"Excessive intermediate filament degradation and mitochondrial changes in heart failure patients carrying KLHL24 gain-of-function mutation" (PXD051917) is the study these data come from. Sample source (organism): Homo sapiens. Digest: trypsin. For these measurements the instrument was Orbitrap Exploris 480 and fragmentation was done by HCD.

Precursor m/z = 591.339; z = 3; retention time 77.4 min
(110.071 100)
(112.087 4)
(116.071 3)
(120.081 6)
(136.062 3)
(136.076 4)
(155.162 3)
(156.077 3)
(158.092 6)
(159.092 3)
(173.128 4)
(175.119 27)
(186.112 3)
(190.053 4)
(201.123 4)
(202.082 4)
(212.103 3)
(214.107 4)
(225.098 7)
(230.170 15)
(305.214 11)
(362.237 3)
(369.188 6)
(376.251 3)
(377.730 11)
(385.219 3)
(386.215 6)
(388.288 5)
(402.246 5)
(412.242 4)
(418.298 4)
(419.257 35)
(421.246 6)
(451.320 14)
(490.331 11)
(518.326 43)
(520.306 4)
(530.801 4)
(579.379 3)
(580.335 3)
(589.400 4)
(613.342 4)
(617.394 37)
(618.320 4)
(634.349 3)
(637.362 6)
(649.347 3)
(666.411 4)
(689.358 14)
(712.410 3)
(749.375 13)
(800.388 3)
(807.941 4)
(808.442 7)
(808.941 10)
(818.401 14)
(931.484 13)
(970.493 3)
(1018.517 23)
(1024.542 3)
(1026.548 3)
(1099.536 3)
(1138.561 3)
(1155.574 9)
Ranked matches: {"(tmtpro)-RLVEEEVNIPNR": "fair"}
Annotated peaks: 112.087 imm. R-NH3, 158.092 y1-NH3, 175.119 y1, 305.214 tag ion, 369.188 y3-NH3, 386.215 y3, 530.801 b6++, 580.335 b7++, 613.342 y5, 637.362 b8++, 712.410 y6, 970.493 y8, 1099.536 y9